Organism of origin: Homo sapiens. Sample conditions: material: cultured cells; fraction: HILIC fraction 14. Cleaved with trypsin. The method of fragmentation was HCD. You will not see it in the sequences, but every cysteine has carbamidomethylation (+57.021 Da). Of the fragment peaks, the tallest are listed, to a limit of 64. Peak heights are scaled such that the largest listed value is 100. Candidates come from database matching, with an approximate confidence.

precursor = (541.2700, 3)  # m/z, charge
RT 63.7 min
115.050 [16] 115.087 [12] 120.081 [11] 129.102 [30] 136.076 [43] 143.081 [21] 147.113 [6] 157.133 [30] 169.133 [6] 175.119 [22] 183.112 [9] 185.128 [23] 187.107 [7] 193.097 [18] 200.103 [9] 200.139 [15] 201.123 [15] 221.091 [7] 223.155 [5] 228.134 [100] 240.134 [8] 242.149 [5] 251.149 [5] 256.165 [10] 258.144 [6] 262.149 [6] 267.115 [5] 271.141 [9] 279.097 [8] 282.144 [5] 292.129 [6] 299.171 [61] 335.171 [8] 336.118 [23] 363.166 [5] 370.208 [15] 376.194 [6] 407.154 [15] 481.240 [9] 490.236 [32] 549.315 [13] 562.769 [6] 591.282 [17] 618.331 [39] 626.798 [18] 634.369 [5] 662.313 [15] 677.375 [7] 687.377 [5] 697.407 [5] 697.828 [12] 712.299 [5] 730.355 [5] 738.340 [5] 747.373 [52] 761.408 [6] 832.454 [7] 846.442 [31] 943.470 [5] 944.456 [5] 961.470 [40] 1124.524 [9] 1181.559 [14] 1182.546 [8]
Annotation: 115.050 is b1, 115.087 is AA-CO internal, 136.076 is imm(Y), 143.081 is AA internal, 157.133 is LA-CO internal, 175.119 is y1, 185.128 is LA internal, 193.097 is GY-CO internal, 200.103 is AAG internal, 200.139 is a2, 221.091 is GY internal, 228.134 is b2, 240.134 is EK-H2O internal, 256.165 is LAA internal, 258.144 is EK internal, 262.149 is y2, 271.141 is AAAG internal, 279.097 is YD internal, 292.129 is AGY internal, 299.171 is b3, 336.118 is GYD internal, 363.166 is AAGY internal, 370.208 is b4, 376.194 is y3, 407.154 is AGYD internal, 481.240 is y8 2+, 490.236 is y4, 562.769 is y9 2+, 591.282 is y10 2+, 618.331 is y5, 626.798 is y11 2+, 662.313 is y12 2+, 747.373 is y6, 846.442 is y7, 961.470 is y8, 1124.524 is y9, 1181.559 is y10
Suggested sequence: [Carbamyl]-ALAAAGYDVEKNNSR
Estimated confidence: 0.99
Modifications: carbamylation on the N-terminus | Mass error: +1.6 ppm | Intensity explained: 79% | Bonds covered: 14 of 14